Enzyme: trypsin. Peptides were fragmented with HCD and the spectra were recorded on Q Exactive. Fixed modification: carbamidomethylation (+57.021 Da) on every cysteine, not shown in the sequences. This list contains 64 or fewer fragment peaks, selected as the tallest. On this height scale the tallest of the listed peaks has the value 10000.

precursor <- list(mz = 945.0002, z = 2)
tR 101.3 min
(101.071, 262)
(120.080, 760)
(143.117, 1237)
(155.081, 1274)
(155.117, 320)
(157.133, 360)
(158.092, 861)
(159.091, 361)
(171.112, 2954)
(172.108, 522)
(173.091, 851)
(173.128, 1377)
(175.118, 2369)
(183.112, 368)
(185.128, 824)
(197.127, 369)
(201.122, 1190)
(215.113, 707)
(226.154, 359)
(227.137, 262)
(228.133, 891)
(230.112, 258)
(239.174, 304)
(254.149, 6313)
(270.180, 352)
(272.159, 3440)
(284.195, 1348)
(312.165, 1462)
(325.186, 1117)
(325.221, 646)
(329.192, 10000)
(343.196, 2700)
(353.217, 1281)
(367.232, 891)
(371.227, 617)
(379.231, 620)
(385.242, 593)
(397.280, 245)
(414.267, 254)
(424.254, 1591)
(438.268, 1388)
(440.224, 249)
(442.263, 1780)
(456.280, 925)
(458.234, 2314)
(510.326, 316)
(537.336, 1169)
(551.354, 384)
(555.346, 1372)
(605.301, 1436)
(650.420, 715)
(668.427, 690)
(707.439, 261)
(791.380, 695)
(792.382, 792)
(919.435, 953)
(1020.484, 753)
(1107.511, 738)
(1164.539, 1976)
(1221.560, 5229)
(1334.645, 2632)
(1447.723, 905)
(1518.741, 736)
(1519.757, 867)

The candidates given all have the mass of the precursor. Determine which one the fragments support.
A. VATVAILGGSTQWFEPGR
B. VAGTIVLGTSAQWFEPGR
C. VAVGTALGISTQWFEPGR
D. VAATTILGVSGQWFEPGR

(A)

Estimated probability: 0.99
Fragment matches:
101.071	Q immonium
120.080	F immonium
143.117	a2
155.081	int PG
157.133	int AI-CO
158.092	y1-NH3
159.091	W immonium
171.112	b2
173.091	int AT
173.128	int TV-CO
175.118	y1
183.112	int TV-H2O
185.128	int AI
201.122	int TV
215.113	y2-NH3
228.133	int LGG
230.112	int TQ
254.149	b3-H2O
272.159	b3
284.195	int VAI
312.165	y3-NH3
329.192	y3
343.196	int ATVA
353.217	b4-H2O
371.227	b4
385.242	int TVAI
397.280	int VAIL
414.267	a5
424.254	b5-H2O
440.224	y4-H2O
442.263	b5
458.234	y4
537.336	b6-H2O
555.346	b6
605.301	y5
650.420	b7-H2O
668.427	b7
707.439	b8-H2O
791.380	y6
919.435	y7
1020.484	y8
1107.511	y9
1164.539	y10
1221.560	y11
1334.645	y12
1447.723	y13